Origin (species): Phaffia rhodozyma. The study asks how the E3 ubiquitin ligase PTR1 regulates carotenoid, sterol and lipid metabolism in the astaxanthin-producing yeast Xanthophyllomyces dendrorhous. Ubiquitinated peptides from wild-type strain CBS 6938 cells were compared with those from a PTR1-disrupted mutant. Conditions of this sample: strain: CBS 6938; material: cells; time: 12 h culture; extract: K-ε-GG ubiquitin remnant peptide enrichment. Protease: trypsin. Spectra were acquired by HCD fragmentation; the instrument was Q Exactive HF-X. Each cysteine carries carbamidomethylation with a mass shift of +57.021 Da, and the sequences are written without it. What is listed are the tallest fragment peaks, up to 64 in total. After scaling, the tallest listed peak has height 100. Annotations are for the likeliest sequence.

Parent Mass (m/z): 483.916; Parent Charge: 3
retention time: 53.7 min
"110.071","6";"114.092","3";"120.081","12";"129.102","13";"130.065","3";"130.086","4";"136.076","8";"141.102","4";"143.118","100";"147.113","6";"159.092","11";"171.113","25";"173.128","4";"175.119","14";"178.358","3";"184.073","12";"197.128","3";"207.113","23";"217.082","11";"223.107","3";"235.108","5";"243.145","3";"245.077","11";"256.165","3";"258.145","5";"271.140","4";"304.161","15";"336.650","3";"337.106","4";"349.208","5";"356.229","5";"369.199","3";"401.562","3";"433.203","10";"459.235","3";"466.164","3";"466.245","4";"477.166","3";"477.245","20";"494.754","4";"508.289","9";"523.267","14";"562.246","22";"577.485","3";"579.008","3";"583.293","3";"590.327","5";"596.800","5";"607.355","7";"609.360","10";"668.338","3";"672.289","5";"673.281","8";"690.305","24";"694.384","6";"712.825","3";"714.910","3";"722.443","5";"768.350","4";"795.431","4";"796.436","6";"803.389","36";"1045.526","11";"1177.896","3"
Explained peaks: 120.081 = imm. F, 143.118 = a2, 171.113 = b2, 175.119 = y1, 207.113 = SF-CO internal, 235.108 = SF internal, 258.145 = b3, 304.161 = y2, 336.650 = y5-H2O 2+, 356.229 = K[GG]L internal, 433.203 = y3, 459.235 = SFK[GG]-H2O internal, 477.245 = SFK[GG] internal, 523.267 = y7 2+, 562.246 = y4, 590.327 = ISFK[GG] internal, 596.800 = y8 2+, 672.289 = y5-H2O, 673.281 = y5-NH3, 690.305 = y5, 803.389 = y6, 1045.526 = y7
Best hit: GISFK[GG]LQEEER (high, 99%)
Mods: a diglycine remnant of ubiquitin on K5
Theoretical neutral mass: 1448.7260 Da
Intensity explained: 63%
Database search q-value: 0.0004
Taxon: Phaffia rhodozyma
Observed mass: 1448.726 Da
Order not fixed by the main ion series: G1-I2